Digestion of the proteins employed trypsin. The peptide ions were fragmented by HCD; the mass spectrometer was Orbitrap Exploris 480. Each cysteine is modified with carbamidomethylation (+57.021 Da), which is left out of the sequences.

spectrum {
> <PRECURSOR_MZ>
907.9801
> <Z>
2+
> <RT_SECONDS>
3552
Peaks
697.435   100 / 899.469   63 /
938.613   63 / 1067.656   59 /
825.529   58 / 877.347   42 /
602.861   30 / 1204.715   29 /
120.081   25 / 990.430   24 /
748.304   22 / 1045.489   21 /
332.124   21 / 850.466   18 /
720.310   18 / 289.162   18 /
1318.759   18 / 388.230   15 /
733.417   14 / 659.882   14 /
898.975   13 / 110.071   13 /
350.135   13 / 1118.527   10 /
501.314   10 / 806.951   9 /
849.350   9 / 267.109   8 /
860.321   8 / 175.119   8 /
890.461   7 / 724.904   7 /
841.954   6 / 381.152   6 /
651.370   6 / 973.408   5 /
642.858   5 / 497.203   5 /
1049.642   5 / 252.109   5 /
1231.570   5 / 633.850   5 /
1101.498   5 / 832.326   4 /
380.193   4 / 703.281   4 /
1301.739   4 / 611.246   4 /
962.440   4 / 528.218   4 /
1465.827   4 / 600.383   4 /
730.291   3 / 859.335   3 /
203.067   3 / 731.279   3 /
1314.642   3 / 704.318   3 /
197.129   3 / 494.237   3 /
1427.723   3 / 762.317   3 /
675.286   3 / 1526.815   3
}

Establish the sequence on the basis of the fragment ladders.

The precursor sits at m/z 907.9801 with charge 2+, so the neutral mass is 1813.946 Da.

Start at 19.018 (water plus a proton) and follow the y series from the C-terminus:
y1 175.119: +156.101 = R
y ion 289.162: +114.043 = tentatively N, or G + G
y ion 388.230: +99.068 = V
y ion 501.314: +113.084 = L/I
y ion 600.383: +99.069 = V
y ion 697.435: +97.052 = P
y ion 825.529: +128.094 = K
y ion 938.613: +113.084 = L/I
y ion 1067.656: +129.043 = E
y ion 1204.715: +137.059 = H
y ion 1318.759: +114.044 = N
y ion 1465.827: +147.068 = F
The gap from the last y ion to the whole peptide (MH+) is 349.13, which corresponds to possibly W + Y (order not shown)

b ions read from the N-terminal end; the starting point is a proton (1.007):
b2 203.067: +202.060 = possibly A + M, or D + S (order not shown)
b3 350.135: +147.068 = F
b4 497.203: +147.068 = F
b5 611.246: +114.043 = N
b6 748.304: +137.058 = H
b7 877.347: +129.043 = E
b8 990.430: +113.083 = L/I
b9 1118.527: +128.097 = K
b11 1314.642: +196.115 = possibly P + V (order not shown)
b12 1427.723: +113.081 = L/I

Result: (202.060 Da)FFNHELKPVLV(114.043 Da)R, incomplete where a mass is shown. L = Leu or Ile.

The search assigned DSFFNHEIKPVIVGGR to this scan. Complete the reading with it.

202.060 = DS (calculated 202.059)
114.043 = GG (calculated 114.043)
Peptide mass: 1813.948 Da (calculated).

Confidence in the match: high, 99%
Ions assigned: 697.435 is y7; 899.469 is prec-NH3++; 938.613 is y9; 1067.656 is y10; 825.529 is y8; 877.347 is b7; 602.861 is y11++; 1204.715 is y11; 120.081 is imm F; 990.430 is b8; 748.304 is b6; 332.124 is b3-H2O; 850.466 is y15++; 720.310 is a6; 289.162 is y3; 1318.759 is y12; 388.230 is y4; 733.417 is y13++; 659.882 is y12++; 898.975 is prec-H2O++; 110.071 is imm H; 350.135 is b3; 1118.527 is b9; 501.314 is y5; 806.951 is y14++; 849.350 is a7; 267.109 is HE internal; 860.321 is b7-NH3; 175.119 is y1; 724.904 is y13-NH3++; 841.954 is y15-NH3++; 381.152 is NHE internal; 651.370 is y12-NH3++; 973.408 is b8-NH3; 497.203 is b4; 1049.642 is y10-H2O; 252.109 is NH internal; 1101.498 is b9-NH3; 380.193 is HEI internal; 1301.739 is y12-NH3; 611.246 is b5; 962.440 is a8; 528.218 is FNHE internal; 1465.827 is y13; 600.383 is y6; 730.291 is b6-H2O; 859.335 is b7-H2O; 203.067 is b2; 731.279 is b6-NH3; 1314.642 is b11; 197.129 is PV internal; 494.237 is NHEI internal; 1427.723 is b12